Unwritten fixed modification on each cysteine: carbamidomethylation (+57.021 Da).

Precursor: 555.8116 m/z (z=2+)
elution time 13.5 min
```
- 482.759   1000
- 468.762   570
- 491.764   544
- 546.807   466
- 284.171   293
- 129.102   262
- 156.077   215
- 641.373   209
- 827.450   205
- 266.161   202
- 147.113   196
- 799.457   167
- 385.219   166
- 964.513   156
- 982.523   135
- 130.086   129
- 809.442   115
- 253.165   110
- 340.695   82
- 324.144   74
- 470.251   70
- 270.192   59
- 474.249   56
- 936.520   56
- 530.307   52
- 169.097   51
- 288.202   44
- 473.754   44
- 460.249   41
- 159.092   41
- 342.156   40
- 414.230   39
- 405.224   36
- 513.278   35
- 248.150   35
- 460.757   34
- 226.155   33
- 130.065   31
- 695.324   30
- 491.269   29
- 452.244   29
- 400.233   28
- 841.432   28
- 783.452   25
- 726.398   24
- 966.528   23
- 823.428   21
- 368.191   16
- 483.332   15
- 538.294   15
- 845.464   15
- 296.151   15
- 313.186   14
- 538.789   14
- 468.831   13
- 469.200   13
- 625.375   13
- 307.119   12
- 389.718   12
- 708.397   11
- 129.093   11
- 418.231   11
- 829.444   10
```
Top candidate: IRDQKWHK
Confidence: 0.99
Calculated monoisotopic mass: 1109.6094 Da
Error: -0.7 ppm
Intensity explained: 66%
Protein: Beta-crystallin B3 (CRYBB3, P19141)
Organism: Bos taurus
Order not shown by the fragments: I1-R2
Assignments:
```
- 482.759   1000 b7^2
- 468.762   570 unassigned
- 491.764   544 unassigned
- 546.807   466 parent-18^2
- 284.171   293 y2
- 129.102   262 y1-18
- 156.077   215 unassigned
- 641.373   209 b5
- 827.450   205 b6
- 266.161   202 y2-18
- 147.113   196 y1
- 799.457   167 a6
- 385.219   166 b3
- 964.513   156 b7
- 982.523   135 unassigned
- 130.086   129 y1-17
- 809.442   115 b6-18
- 253.165   110 b2-17
- 340.695   82 unassigned
- 324.144   74 int(WH)
- 470.251   70 y3
- 270.192   59 b2
- 474.249   56 b7-17^2
- 936.520   56 a7
- 530.307   52 unassigned
- 169.097   51 unassigned
- 288.202   44 unassigned
- 473.754   44 b7-18^2
- 460.249   41 unassigned
- 159.092   41 Imm-W
- 342.156   40 unassigned
- 414.230   39 b6^2
- 405.224   36 b6-18^2
- 513.278   35 b4
- 248.150   35 unassigned
- 460.757   34 unassigned
- 226.155   33 unassigned
- 130.065   31 unassigned
- 695.324   30 unassigned
- 491.269   29 unassigned
- 452.244   29 y3-18
- 400.233   28 unassigned
- 841.432   28 y6
- 783.452   25 unassigned
- 726.398   24 y5
- 966.528   23 unassigned
- 823.428   21 y6-18
- 368.191   16 b3-17
- 483.332   15 unassigned
- 538.294   15 unassigned
- 845.464   15 unassigned
- 296.151   15 int(WH-28)
- 313.186   14 unassigned
- 538.789   14 unassigned
- 468.831   13 unassigned
- 469.200   13 unassigned
- 625.375   13 unassigned
- 307.119   12 unassigned
- 389.718   12 unassigned
- 708.397   11 unassigned
- 129.093   11 unassigned
- 418.231   11 unassigned
- 829.444   10 unassigned
```

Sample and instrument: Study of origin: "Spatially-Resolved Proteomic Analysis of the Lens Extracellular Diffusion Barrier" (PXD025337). Sample: Bos taurus. Sample details: material: lens cortex (laser capture microdissected). Cleaved with trypsin. Instrument: Q Exactive Plus, HCD.